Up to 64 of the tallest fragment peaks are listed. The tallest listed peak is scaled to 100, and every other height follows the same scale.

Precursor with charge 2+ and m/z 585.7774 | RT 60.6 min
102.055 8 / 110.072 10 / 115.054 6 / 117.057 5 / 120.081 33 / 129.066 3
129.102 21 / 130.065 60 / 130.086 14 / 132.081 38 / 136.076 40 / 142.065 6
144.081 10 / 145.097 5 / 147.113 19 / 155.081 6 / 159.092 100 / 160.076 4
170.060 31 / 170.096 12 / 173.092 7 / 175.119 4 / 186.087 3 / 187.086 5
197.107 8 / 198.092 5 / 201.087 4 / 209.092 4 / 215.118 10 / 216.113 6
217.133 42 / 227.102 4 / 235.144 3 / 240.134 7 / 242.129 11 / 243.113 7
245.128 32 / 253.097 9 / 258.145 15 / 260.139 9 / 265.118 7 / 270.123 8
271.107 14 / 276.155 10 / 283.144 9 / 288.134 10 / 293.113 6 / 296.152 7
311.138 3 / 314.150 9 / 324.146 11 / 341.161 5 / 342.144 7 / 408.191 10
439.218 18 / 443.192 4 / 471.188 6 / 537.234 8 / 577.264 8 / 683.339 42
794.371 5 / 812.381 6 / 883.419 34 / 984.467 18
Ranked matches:
1. WTAEPFYEK: 99%
Molecular formula: C57H75N11O16
Share of listed intensity explained: 64%
Cleavages seen: 7 of 8
From protein: BMA-CYC-1 (bma-cyc-1, A0A0K0IZY1)
Position in protein: 244-252
Species: Brugia malayi
Measured neutral mass: 1169.540 Da
Fragment annotation: 147.11 [y1] | 276.16 [y2] | 439.22 [y3] | 683.34 [y5] | 812.38 [y6] | 883.42 [y7] | 984.47 [y8] | 288.13 [b2] | 129.10 [y1-H2O] | 130.09 [y1-NH3] | 258.15 [y2-H2O] | 794.37 [y6-H2O] | 270.12 [b2-H2O] | 341.16 [b3-H2O] | 260.14 [a2] | 577.26 [p-NH3^2] | 145.10 [internal-TA-CO] | 155.08 [internal-TA-H2O] | 173.09 [internal-TA] | 201.09 [internal-AE] | 209.09 [internal-EP-H2O] | 217.13 [internal-PF-CO] | 227.10 [internal-EP] | 245.13 [internal-PF] | 265.12 [internal-YE-CO] | 283.14 [internal-FY-CO] | 293.11 [internal-YE] | 311.14 [internal-FY] | 408.19 [internal-PFY] | 537.23 [internal-EPFY] | 102.06 [imm(E)] | 120.08 [imm(F)] | 136.08 [imm(Y)] | 159.09 [imm(W)]

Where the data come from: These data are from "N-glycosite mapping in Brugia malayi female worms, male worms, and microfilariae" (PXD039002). Species of origin: Brugia malayi. Sample conditions: material: microfilariae; time: microfilariae; treatment: PNGase F deglycosylation in 18O water; extract: total tryptic peptides (no enrichment). Digestion of the proteins employed trypsin. MS/MS on Q Exactive, fragmentation by HCD.